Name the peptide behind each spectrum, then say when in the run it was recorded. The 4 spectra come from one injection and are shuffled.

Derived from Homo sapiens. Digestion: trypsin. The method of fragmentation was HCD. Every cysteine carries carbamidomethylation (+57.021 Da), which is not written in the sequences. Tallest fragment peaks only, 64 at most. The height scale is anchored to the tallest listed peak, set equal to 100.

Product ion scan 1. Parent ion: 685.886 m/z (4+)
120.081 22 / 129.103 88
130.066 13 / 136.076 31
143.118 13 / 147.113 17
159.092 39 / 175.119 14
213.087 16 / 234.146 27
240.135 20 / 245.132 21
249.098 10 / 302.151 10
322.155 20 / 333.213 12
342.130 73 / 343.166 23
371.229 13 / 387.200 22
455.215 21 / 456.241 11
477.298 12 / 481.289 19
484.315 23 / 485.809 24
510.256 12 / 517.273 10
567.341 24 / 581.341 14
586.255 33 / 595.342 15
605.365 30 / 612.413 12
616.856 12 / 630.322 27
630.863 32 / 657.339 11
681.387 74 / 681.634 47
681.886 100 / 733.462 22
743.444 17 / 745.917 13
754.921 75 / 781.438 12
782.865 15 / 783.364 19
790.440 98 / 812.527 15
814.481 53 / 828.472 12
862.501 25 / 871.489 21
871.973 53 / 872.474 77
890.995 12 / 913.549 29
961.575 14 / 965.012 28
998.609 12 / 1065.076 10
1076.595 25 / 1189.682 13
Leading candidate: KELLKSIWYAFTALDVEKSGKVSK
Assignment confidence: secure, 99%
Fragment matches:
120.081 22 imm. F / 129.103 88 y1-H2O
130.066 13 unknown / 136.076 31 imm. Y
143.118 13 unknown / 147.113 17 y1
159.092 39 imm. W / 175.119 14 unknown
213.087 16 unknown / 234.146 27 y2
240.135 20 b2-H2O / 245.132 21 unknown
249.098 10 unknown / 302.151 10 unknown
322.155 20 unknown / 333.213 12 y3
342.130 73 unknown / 343.166 23 unknown
371.229 13 b3 / 387.200 22 unknown
455.215 21 unknown / 456.241 11 unknown
477.298 12 unknown / 481.289 19 y9++
484.315 23 b4 / 485.809 24 unknown
510.256 12 unknown / 517.273 10 unknown
567.341 24 unknown / 581.341 14 b9++
586.255 33 unknown / 595.342 15 y11++
605.365 30 y6 / 612.413 12 b5
616.856 12 b10++ / 630.322 27 unknown
630.863 32 y12++ / 657.339 11 unknown
681.387 74 y13++ / 681.634 47 precursor-NH3++++
681.886 100 b11-NH3++ / 733.462 22 y7
743.444 17 unknown / 745.917 13 y14-H2O++
754.921 75 y14++ / 781.438 12 y15-H2O++
782.865 15 unknown / 783.364 19 unknown
790.440 98 y15++ / 812.527 15 b7
814.481 53 unknown / 828.472 12 y22+++
862.501 25 y8 / 871.489 21 y23+++
871.973 53 y16++ / 872.474 77 y16++ isotope
890.995 12 unknown / 913.549 29 unknown
961.575 14 y9 / 965.012 28 y17++
998.609 12 b8 / 1065.076 10 y19++
1076.595 25 y10 / 1189.682 13 y11
Retention time: 51.9 min

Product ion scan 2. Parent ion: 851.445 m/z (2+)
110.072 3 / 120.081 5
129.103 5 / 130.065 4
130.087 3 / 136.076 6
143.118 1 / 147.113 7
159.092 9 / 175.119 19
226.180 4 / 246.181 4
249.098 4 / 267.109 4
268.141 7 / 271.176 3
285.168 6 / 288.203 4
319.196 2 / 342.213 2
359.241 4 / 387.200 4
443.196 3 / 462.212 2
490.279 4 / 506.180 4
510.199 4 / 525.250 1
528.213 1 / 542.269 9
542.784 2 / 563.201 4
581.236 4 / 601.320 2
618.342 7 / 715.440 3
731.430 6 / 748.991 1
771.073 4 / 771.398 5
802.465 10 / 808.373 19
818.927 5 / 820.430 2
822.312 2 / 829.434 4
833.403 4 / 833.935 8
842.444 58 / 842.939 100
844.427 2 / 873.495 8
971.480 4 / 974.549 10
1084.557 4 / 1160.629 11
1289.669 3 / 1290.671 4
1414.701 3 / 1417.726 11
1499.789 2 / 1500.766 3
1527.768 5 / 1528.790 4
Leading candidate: QRQEWTAAIQMAIR
Assignment confidence: secure, 99%
Fragment matches:
110.072 3 unknown / 120.081 5 unknown
129.103 5 unknown / 130.065 4 unknown
130.087 3 unknown / 136.076 6 unknown
143.118 1 unknown / 147.113 7 unknown
159.092 9 imm. W / 175.119 19 y1
226.180 4 unknown / 246.181 4 unknown
249.098 4 unknown / 267.109 4 unknown
268.141 7 b2-NH3 / 271.176 3 y2-NH3
285.168 6 b2 / 288.203 4 y2
319.196 2 unknown / 342.213 2 y3-NH3
359.241 4 y3 / 387.200 4 unknown
443.196 3 unknown / 462.212 2 unknown
490.279 4 y4 / 506.180 4 unknown
510.199 4 unknown / 525.250 1 b4-NH3
528.213 1 unknown / 542.269 9 b4
542.784 2 b9++ / 563.201 4 unknown
581.236 4 unknown / 601.320 2 y5-NH3
618.342 7 y5 / 715.440 3 unknown
731.430 6 y6 / 748.991 1 unknown
771.073 4 unknown / 771.398 5 unknown
802.465 10 y7 / 808.373 19 unknown
818.927 5 unknown / 820.430 2 unknown
822.312 2 unknown / 829.434 4 unknown
833.403 4 unknown / 833.935 8 unknown
842.444 58 precursor-H2O++ / 842.939 100 precursor-NH3++
844.427 2 unknown / 873.495 8 y8
971.480 4 b8 / 974.549 10 y9
1084.557 4 b9 / 1160.629 11 y10
1289.669 3 y11 / 1290.671 4 y11 isotope
1414.701 3 b12 / 1417.726 11 y12
1499.789 2 a13 / 1500.766 3 unknown
1527.768 5 b13 / 1528.790 4 unknown
Retention time: 58.4 min

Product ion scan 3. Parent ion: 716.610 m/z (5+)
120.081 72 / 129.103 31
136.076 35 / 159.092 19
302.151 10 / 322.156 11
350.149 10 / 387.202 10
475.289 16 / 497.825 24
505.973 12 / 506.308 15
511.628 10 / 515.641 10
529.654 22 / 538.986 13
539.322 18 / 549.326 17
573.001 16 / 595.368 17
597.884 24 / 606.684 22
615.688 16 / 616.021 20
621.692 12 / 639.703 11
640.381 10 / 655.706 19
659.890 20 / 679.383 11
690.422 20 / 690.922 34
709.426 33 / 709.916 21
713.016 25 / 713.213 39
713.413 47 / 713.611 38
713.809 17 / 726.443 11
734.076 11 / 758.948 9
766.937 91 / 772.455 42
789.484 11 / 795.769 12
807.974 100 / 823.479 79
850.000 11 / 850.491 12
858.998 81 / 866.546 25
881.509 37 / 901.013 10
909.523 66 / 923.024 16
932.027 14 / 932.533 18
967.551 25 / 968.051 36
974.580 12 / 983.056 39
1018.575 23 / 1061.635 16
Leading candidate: (ac)-ALRKELLKSIWYAFTALDVEKSGKVSKSQLK
Assignment confidence: secure, 99%
Fragment matches:
120.081 72 imm. F / 129.103 31 y1-H2O
136.076 35 imm. Y / 159.092 19 imm. W
302.151 10 unknown / 322.156 11 WY-CO internal
350.149 10 WY internal / 387.202 10 SIW internal
475.289 16 y4 / 497.825 24 b8++
505.973 12 unknown / 506.308 15 unknown
511.628 10 y14+++ / 515.641 10 unknown
529.654 22 unknown / 538.986 13 b13+++
539.322 18 b13+++ isotope / 549.326 17 y15+++
573.001 16 y16+++ / 595.368 17 y11++
597.884 24 b10++ / 606.684 22 y17+++
615.688 16 unknown / 616.021 20 unknown
621.692 12 b15+++ / 639.703 11 unknown
640.381 10 b5 / 655.706 19 y18+++
659.890 20 y12++ / 679.383 11 y19+++
690.422 20 y6 / 690.922 34 b11++
709.426 33 y13++ / 709.916 21 unknown
713.016 25 precursor-H2O^5 / 713.213 39 precursor-NH3^5
713.413 47 precursor-NH3^5 isotope / 713.611 38 precursor-NH3^5 2nd isotope
713.809 17 precursor-NH3^5 3rd isotope / 726.443 11 unknown
734.076 11 unknown / 758.948 9 unknown
766.937 91 y14++ / 772.455 42 b12++
789.484 11 y7 / 795.769 12 y21+++
807.974 100 b13++ / 823.479 79 y15++
850.000 11 y16-H2O++ / 850.491 12 y16-NH3++
858.998 81 y16++ / 866.546 25 b7
881.509 37 b14++ / 901.013 10 y17-NH3++
909.523 66 y17++ / 923.024 16 b15-H2O++
932.027 14 b15++ / 932.533 18 b15++ isotope
967.551 25 b16++ / 968.051 36 b16++ isotope
974.580 12 unknown / 983.056 39 y18++
1018.575 23 y19++ / 1061.635 16 y10
Retention time: 57.1 min

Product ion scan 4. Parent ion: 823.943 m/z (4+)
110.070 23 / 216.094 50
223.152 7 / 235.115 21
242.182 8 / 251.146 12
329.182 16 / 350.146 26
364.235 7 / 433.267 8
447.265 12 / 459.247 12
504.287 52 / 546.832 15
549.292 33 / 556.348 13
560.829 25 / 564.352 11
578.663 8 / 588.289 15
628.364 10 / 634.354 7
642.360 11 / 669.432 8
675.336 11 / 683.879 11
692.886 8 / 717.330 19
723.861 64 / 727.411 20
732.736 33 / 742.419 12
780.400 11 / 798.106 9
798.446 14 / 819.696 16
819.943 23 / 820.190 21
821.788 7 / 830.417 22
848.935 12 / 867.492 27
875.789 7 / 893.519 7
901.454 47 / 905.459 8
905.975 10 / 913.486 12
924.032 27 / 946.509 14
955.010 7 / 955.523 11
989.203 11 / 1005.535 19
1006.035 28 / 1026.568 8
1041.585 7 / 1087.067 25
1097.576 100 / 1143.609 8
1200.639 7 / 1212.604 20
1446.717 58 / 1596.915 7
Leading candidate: SQLKVLSHNLYTVLHIPHDPVALEEHFR
Assignment confidence: secure, 99%
Fragment matches:
110.070 23 imm. H / 216.094 50 unknown
223.152 7 unknown / 235.115 21 unknown
242.182 8 unknown / 251.146 12 unknown
329.182 16 b3 / 350.146 26 PHD internal
364.235 7 LHI internal / 433.267 8 unknown
447.265 12 b8++ / 459.247 12 y3
504.287 52 b9++ / 546.832 15 unknown
549.292 33 y9++ / 556.348 13 b5
560.829 25 b10++ / 564.352 11 unknown
578.663 8 b15+++ / 588.289 15 y4
628.364 10 unknown / 634.354 7 unknown
642.360 11 b11++ / 669.432 8 b6
675.336 11 y11++ / 683.879 11 b12-H2O++
692.886 8 b12++ / 717.330 19 y5
723.861 64 y12++ / 727.411 20 unknown
732.736 33 b19+++ / 742.419 12 b13++
780.400 11 y13++ / 798.106 9 b21+++
798.446 14 b21+++ isotope / 819.696 16 precursor-NH3++++
819.943 23 precursor-NH3++++ isotope / 820.190 21 precursor-NH3++++ 2nd isotope
821.788 7 b22+++ / 830.417 22 y6
848.935 12 y14++ / 867.492 27 b15++
875.789 7 unknown / 893.519 7 b8
901.454 47 y7 / 905.459 8 unknown
905.975 10 unknown / 913.486 12 unknown
924.032 27 b16++ / 946.509 14 unknown
955.010 7 y16++ / 955.523 11 unknown
989.203 11 unknown / 1005.535 19 y17++
1006.035 28 y17++ isotope / 1026.568 8 y26+++
1041.585 7 unknown / 1087.067 25 y18++
1097.576 100 y9 / 1143.609 8 y19++
1200.639 7 y20++ / 1212.604 20 y10
1446.717 58 y12 / 1596.915 7 b14
Retention time: 48.1 min